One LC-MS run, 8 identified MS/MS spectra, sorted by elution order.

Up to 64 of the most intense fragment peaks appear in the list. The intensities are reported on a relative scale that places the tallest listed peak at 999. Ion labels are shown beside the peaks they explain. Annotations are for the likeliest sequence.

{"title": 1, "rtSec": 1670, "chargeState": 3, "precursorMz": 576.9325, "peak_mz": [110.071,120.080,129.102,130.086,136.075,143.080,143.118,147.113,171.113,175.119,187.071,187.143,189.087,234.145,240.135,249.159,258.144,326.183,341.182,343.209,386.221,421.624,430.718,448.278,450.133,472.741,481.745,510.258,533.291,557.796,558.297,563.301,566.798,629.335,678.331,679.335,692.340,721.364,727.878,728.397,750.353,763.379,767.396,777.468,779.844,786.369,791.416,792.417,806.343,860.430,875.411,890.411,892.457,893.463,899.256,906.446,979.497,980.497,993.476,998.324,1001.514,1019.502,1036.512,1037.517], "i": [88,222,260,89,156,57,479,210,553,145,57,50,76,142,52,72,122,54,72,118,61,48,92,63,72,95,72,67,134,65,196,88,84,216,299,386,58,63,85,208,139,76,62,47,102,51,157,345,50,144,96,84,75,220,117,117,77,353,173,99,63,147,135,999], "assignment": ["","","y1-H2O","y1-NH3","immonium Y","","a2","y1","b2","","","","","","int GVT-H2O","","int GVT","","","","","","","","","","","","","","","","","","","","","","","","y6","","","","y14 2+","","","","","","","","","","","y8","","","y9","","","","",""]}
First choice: GLGEDTYSGVTDC[Carbamidomethyl]ARK
Est. probability: 90%
Other candidates: none found
Elemental formula: C70H113N21O28S | Monoisotopic mass: 1727.7785 Da | Bond coverage: 5 of 15 | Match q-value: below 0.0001 | Protein: Mitochondrial glutamate carrier 2 (Slc25a18, Q9DB41)

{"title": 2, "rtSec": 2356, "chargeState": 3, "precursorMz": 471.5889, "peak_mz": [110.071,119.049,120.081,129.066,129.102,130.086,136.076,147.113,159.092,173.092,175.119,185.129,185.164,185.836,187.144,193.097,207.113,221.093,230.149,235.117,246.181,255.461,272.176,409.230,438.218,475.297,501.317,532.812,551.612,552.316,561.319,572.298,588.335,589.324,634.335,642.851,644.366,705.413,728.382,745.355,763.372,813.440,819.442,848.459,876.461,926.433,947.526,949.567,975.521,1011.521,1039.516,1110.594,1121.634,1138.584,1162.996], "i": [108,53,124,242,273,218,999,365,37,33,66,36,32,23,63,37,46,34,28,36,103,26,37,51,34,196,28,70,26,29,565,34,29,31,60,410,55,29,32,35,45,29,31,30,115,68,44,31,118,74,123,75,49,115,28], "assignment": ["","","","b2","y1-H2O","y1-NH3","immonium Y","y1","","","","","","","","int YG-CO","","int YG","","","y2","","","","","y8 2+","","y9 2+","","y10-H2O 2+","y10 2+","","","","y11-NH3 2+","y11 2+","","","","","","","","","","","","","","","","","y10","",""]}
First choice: GAYGDGYRLTLVK
Est. probability: 99%
Other candidates: none found
Elemental formula: C64H101N17O19 | Monoisotopic mass: 1411.7460 Da | Bond coverage: 6 of 12 | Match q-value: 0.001 | Protein: ATP-binding cassette sub-family A member 2 (Abca2, P41234)

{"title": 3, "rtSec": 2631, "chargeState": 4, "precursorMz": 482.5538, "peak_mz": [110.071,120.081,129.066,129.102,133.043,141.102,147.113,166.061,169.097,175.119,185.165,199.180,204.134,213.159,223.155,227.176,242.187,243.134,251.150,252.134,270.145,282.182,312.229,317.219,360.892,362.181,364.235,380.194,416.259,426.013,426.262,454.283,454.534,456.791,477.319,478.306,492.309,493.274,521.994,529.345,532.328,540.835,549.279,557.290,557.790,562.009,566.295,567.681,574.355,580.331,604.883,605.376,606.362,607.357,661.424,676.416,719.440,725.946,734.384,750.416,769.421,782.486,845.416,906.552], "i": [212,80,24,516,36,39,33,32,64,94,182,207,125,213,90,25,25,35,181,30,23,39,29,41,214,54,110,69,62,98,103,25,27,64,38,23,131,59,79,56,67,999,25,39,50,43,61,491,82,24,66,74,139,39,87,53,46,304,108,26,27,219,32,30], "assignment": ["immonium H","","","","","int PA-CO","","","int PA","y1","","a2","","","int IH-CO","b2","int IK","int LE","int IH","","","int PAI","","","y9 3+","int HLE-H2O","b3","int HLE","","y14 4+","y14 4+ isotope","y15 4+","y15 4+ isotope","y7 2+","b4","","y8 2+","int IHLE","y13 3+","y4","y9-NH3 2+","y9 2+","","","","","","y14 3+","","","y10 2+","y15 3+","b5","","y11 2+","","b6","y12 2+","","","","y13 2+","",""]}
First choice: LIHLEIKPAIRNQIIR
Est. probability: 99%
Other candidates: none found
Elemental formula: C88H155N27O21 | Monoisotopic mass: 1926.1891 Da | Bond coverage: 11 of 15 | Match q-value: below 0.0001

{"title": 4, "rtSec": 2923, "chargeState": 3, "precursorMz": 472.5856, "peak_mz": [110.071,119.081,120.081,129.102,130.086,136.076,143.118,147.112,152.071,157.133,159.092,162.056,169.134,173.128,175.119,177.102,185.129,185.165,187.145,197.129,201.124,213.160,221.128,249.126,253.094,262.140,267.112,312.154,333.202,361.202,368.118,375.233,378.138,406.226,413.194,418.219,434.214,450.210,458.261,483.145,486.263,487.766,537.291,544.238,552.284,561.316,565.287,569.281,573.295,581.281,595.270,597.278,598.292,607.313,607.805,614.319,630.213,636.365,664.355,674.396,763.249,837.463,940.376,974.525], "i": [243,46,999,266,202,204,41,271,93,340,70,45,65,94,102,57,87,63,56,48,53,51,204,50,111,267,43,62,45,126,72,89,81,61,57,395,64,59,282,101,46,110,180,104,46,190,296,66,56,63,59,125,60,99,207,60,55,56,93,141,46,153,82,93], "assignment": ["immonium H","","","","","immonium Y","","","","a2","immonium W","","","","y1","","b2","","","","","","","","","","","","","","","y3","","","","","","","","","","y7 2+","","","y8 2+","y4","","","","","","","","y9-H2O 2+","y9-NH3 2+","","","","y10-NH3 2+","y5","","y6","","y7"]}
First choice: ALQEHYIWSLR
Est. probability: 99%
Other candidates: none found
Elemental formula: C66H98N18O17 | Monoisotopic mass: 1414.7357 Da | Bond coverage: 8 of 10 | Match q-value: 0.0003 | Protein: Myosin phosphatase Rho-interacting protein (Mprip, Q5SWZ5)

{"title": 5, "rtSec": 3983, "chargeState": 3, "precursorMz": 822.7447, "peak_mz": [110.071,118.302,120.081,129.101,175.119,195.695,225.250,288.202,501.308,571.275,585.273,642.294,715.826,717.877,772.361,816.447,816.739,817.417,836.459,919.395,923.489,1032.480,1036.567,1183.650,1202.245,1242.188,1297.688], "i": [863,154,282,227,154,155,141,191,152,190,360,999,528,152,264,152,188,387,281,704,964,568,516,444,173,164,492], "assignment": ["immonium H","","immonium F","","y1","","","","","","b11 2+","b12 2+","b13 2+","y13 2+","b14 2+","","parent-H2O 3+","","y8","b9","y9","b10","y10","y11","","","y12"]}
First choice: DAYRSGGPDLHNFISSGFVTLGR
Est. probability: 90%
Other candidates: none found
Elemental formula: C109H164N32O34 | Monoisotopic mass: 2465.2088 Da | Bond coverage: 8 of 22 | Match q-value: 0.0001

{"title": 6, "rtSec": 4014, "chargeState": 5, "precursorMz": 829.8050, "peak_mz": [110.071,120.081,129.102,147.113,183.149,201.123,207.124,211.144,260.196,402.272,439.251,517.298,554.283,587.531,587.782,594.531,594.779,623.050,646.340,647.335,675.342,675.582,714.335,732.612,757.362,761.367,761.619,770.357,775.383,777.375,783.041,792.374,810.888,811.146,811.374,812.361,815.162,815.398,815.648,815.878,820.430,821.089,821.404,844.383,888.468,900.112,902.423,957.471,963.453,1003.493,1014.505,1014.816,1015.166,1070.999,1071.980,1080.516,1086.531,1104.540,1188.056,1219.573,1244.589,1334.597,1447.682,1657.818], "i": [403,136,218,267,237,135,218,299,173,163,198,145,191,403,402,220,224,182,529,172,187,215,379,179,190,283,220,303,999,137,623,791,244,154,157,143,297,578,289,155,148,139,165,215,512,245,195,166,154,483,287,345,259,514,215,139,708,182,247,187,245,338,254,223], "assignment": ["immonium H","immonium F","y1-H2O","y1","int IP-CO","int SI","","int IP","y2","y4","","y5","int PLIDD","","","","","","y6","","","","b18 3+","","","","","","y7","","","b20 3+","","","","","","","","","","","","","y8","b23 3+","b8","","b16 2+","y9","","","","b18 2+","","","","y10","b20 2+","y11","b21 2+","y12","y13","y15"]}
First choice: TSIHNFMAHPEFRIEDSQPHIPLIDDTDLEEDAALK
Est. probability: 90%
Other candidates: none found
Elemental formula: C182H278N48O61S | Monoisotopic mass: 4143.9848 Da | Bond coverage: 17 of 35 | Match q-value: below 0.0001

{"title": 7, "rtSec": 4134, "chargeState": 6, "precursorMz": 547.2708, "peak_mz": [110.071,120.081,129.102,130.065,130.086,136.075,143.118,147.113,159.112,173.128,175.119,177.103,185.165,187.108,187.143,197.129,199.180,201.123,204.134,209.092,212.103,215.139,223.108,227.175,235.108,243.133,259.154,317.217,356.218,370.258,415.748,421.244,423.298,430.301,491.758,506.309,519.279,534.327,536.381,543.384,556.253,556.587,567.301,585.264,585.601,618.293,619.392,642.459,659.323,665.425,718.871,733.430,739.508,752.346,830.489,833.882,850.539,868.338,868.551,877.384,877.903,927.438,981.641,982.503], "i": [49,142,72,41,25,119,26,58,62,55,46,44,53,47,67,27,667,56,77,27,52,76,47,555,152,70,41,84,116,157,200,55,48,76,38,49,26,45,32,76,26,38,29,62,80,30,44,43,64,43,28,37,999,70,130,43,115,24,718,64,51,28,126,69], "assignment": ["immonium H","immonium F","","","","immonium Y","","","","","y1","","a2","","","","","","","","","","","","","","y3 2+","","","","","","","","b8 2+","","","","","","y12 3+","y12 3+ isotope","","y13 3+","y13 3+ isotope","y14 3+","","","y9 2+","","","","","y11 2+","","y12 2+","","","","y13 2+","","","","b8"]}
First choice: VIQNHLNYPFSIVSYADHFYHTDWRR
Est. probability: 90%
Other candidates: none found
Elemental formula: C153H212N42O40 | Monoisotopic mass: 3277.5846 Da | Bond coverage: 8 of 25 | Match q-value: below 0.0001
Probable co-eluting peptide: LLEPVLLLGK [z=2] - y1 147.113, y2 204.134, b2 227.175, y3 317.217, b3 356.218, y4 430.301, y5 543.384, b6 665.425, y7 739.508, y8 868.551

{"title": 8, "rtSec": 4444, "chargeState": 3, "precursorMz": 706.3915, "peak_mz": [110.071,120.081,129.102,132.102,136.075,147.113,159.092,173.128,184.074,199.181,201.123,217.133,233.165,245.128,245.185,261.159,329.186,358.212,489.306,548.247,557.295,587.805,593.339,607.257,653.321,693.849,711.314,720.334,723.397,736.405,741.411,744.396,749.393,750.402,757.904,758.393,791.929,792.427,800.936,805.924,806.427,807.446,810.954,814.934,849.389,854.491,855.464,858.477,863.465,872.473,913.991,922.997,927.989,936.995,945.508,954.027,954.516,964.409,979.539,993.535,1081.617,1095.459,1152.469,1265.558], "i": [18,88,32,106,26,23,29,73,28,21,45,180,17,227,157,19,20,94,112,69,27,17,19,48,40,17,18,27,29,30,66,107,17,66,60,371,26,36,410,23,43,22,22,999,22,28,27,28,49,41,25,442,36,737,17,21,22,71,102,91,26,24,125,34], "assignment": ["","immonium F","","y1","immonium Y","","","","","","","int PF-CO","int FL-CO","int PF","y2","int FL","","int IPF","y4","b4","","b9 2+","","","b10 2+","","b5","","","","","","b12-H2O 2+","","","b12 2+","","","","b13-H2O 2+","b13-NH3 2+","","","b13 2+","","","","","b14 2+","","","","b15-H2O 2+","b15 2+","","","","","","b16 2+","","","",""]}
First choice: EFRDYPPLRMPIIPFLL
Est. probability: 99%
Other candidates: none found
Elemental formula: C103H157N23O23S | Monoisotopic mass: 2116.1543 Da | Bond coverage: 9 of 16 | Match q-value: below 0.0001
Probable co-eluting peptide: SLQDIIAILGMDELSEEDK [z=3] - y1 147.113, b2 201.123, b5 557.295, y5 607.257, b7 741.411, y7 849.389, y8 964.409, y10 1152.469, y11 1265.558

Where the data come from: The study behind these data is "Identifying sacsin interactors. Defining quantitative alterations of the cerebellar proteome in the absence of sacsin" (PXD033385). Species in the dataset: Homo sapiens and Mus musculus. Proteins were subjected to digestion with trypsin. Fragmentation = HCD.